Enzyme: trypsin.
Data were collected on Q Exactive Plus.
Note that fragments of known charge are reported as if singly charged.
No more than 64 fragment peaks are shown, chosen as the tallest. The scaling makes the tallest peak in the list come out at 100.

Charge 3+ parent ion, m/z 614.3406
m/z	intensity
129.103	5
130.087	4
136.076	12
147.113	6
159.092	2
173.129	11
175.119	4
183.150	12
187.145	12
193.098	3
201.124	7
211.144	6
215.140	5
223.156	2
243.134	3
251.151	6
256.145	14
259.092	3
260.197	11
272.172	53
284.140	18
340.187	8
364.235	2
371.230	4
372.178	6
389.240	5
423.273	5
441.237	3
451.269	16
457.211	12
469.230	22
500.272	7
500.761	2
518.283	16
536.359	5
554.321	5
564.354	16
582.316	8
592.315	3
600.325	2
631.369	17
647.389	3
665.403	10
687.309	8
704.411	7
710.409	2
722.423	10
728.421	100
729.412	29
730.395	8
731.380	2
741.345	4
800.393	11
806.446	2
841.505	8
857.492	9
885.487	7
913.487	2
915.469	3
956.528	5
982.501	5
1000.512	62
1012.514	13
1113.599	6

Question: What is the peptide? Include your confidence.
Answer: SLLHLTGYDLPIEELK - almost certain

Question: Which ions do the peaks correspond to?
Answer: y1 +K 147.11; y2 +L 260.20; y3 +E 389.24; y4 +E 518.28; y5 +I 631.37; y6 +P 728.42; y7 +L 841.51; y8 +D 956.53; b2 +SL 201.12; b4 +LH 451.27; b5 +L 564.35; b6 +T 665.40; b7 +G 722.42; b8 +Y 885.49; b9 +D 1000.51; b9++ 500.76; b10 +L 1113.60; y1-H2O 129.10; y1-NH3 130.09; y3-H2O 371.23; y4-H2O 500.27; y6-H2O 710.41; b6-H2O 647.39; b7-H2O 704.41; b9-H2O 982.50; a2 173.13; a4 423.27; a5 536.36; a8 857.49; internal-LP-CO 183.15; internal-LT-CO 187.15; internal-LP 211.14; internal-LT 215.14; internal-LH-CO 223.16; internal-IE 243.13; internal-LH 251.15; internal-EE 259.09; internal-PIE 340.19; internal-LLH 364.24; internal-IEE 372.18; internal-PIEE 469.23; internal-PIEEL 582.32; immonium Y 136.08; y6 isotope 729.41

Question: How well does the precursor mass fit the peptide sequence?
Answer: The m/z calculates to 614.3400, so the error is +1.0 ppm.

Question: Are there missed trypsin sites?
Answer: It has none.